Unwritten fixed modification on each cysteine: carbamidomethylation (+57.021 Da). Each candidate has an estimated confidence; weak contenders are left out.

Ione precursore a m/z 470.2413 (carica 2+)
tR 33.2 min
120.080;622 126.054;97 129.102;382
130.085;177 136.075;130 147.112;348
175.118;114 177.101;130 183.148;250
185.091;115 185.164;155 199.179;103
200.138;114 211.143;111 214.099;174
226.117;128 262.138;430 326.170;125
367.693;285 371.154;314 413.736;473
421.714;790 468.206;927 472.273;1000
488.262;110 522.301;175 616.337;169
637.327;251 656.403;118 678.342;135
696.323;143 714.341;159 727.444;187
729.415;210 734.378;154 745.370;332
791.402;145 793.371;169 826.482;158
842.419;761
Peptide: PPSADPLDK [high, 98%]
Chemical formula: C41H66N10O15
Theoretical neutral mass: 938.4709 Da
Mass error: -3.0 ppm
Bonds covered: 5 of 8
Source protein: Serine/threonine-protein phosphatase 2A catalytic subunit (let-92, G5EGK8)
Organism: Caenorhabditis elegans
Measured neutral mass: 938.468 Da
Residues whose order the peaks leave open: S3-D5, P6-L7
Marked peaks: 472.273 [y4]; 468.206 [b5]; 421.714 [y8++]; 842.419 [y8]; 262.138 [y2]; 129.102 [y1-H2O]; 147.112 [y1]; 745.370 [y7]; 371.154 [PSAD internal]; 183.148 [PL-CO internal]; 130.085 [y1-NH3]; 793.371 [b8]; 678.342 [b7]; 177.101 [b2-H2O]; 326.170 [DPL internal]; 185.091 [PS internal]; 211.143 [PL internal]

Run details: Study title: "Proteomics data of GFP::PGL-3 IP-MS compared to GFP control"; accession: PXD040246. Source organism: Caenorhabditis elegans. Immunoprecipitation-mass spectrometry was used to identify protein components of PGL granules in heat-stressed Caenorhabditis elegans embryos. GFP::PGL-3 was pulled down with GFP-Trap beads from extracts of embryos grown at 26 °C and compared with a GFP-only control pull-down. The proteins underwent trypsin digestion. Instrument and fragmentation method: Orbitrap Exploris 480, HCD.